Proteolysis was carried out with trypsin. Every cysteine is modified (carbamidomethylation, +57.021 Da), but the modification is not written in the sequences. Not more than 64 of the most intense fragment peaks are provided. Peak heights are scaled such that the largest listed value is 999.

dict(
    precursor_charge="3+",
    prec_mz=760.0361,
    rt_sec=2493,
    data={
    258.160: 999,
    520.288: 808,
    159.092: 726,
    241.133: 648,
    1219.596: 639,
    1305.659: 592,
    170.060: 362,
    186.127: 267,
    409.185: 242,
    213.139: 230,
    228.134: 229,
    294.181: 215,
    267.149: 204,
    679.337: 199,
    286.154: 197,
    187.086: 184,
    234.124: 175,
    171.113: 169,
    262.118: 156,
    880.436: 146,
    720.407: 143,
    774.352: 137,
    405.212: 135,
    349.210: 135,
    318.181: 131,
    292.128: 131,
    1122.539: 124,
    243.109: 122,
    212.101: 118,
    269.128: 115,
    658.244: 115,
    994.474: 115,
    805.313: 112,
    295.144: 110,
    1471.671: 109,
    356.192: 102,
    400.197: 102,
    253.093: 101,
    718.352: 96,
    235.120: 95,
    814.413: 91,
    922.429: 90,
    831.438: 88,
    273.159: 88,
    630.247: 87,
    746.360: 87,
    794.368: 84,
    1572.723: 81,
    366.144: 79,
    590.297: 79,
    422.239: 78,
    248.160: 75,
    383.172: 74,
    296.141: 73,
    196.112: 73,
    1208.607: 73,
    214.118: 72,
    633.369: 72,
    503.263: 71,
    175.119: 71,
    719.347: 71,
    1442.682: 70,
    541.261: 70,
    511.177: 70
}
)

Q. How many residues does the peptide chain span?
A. A total of 18 residues.

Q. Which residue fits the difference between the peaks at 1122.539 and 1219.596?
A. The observed gap, 97.057, agrees with the residue mass of proline (P), 97.053.

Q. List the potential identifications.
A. WVNFFIDHPSIQDQEQFK [confident]

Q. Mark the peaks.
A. a2 258.160 | immonium W 159.092 | y10 1219.596 | internal-NFF 409.185 | y2 294.181 | y5 679.337 | b2 286.154 | y3-NH3 405.212 | y9 1122.539 | y12 1471.671 | b3 400.197 | y6 794.368 | y3 422.239 | b3-NH3 383.172 | internal-PSIQD 541.261